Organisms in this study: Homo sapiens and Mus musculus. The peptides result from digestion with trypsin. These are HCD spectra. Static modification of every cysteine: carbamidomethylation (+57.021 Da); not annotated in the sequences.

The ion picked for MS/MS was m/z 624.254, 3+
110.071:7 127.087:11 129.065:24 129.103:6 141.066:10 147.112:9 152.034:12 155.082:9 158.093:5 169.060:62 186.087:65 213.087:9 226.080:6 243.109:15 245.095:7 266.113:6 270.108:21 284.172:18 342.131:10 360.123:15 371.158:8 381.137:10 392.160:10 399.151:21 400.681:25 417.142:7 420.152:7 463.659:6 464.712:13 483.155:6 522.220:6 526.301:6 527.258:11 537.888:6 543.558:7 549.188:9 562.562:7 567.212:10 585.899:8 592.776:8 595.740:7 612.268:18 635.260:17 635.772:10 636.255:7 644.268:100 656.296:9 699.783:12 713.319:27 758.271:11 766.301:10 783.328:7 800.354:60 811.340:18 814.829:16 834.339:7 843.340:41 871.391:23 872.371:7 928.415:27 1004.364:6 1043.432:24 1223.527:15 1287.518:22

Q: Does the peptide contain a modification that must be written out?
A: Yes. Modification(s): oxidation on M8.

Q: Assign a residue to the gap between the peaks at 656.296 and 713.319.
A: The step is 57.023; glycine (G) has residue mass 57.021 and matches it.

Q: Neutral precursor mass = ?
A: 1869.740 Da; that is (m/z − 1.00728) times 3.

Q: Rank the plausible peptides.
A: GQGPDEPM(ox)DGASGENEHK, 99%

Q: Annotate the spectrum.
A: imm(H) = 110.071, internal-GP-CO = 127.087, internal-GA = 129.065, y1-H2O = 129.103, y1 = 147.112, internal-GP = 155.082, a2 = 158.093, b2-NH3 = 169.060, b2 = 186.087, internal-PD = 213.087, b3-NH3 = 226.080, b3 = 243.109, internal-PM(ox) = 245.095, internal-GPD = 270.108, y2 = 284.172, internal-PDE = 342.131, internal-PM(ox)D = 360.123, internal-GPDE = 399.151, y7++ = 400.681, internal-PM(ox)DG = 417.142, y9++ = 464.712, y10++ = 522.220, y4 = 527.258, y15+++ = 543.558, y16+++ = 562.562, b6-NH3 = 567.212, y11++ = 595.740, y12-CH4SO++ = 612.268, y12-H2O++ = 635.260, y12++ = 644.268, y5 = 656.296, y13-H2O++ = 699.783, y6 = 713.319, y14++ = 766.301, y7-NH3 = 783.328, y7 = 800.354, y16-CH4SO++ = 811.340, y15++ = 814.829, y16-H2O++ = 834.339, y16++ = 843.340, y8 = 871.391, y9 = 928.415, y10 = 1043.432, y12-CH4SO = 1223.527, y12 = 1287.518